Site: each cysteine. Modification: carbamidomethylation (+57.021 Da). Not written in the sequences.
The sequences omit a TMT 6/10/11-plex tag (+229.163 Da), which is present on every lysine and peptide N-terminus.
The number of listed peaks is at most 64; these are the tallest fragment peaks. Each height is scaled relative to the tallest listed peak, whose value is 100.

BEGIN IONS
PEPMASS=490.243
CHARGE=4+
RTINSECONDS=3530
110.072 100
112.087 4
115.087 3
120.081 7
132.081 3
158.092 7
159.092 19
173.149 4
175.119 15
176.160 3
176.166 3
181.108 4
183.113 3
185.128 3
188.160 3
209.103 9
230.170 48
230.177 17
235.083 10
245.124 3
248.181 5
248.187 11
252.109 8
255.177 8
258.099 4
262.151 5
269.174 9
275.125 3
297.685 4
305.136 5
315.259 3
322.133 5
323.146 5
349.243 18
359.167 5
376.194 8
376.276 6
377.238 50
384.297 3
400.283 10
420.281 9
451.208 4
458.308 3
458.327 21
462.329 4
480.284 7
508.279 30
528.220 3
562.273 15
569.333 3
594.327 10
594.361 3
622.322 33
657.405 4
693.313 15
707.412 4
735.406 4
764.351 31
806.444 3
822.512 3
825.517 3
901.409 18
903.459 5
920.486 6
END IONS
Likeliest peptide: FMNLANHHAMWNSR 0.99
Bonds covered: 13 of 13 | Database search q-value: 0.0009 | From protein: Proteasome adapter and scaffold protein ECM29 (ECPAS, Q5VYK3) | Taxon: Homo sapiens | Observed mass: 1956.943 Da | Order not fixed by the main ion series: none
Labelled peaks: imm. H = 110.072, imm. R-NH3 = 112.087, imm. F = 120.081, y1-NH3 = 158.092, imm. W = 159.092, y1 = 175.119, int(HA-CO) = 181.108, int(LA) = 185.128, int(HA) = 209.103, tag ion = 230.170, y2-NH3 = 245.124, int(NH) = 252.109, y2 = 262.151, int(HH) = 275.125, int(ANH) = 323.146, a1 = 349.243, y3-NH3 = 359.167, y3 = 376.194, b1 = 377.238, y7 2+ = 451.208, a2 = 480.284, b2 = 508.279, y4 = 562.273, a3 = 594.327, b3 = 622.322, y5 = 693.313, a4 = 707.412, b4 = 735.406, y6 = 764.351, b5 = 806.444, y7 = 901.409, b6-NH3 = 903.459, b6 = 920.486

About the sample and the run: The sample analysed here came from Homo sapiens. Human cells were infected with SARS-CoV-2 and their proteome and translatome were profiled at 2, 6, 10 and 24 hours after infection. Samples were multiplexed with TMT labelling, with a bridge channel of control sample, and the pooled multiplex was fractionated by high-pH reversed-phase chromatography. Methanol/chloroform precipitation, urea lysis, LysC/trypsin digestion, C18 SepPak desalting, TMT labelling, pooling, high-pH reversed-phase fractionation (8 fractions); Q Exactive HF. Sample conditions: run type: fraction series; material: cells; fraction: 8. Digested with trypsin. Instrument used: Q Exactive HF. Fragmentation used: HCD.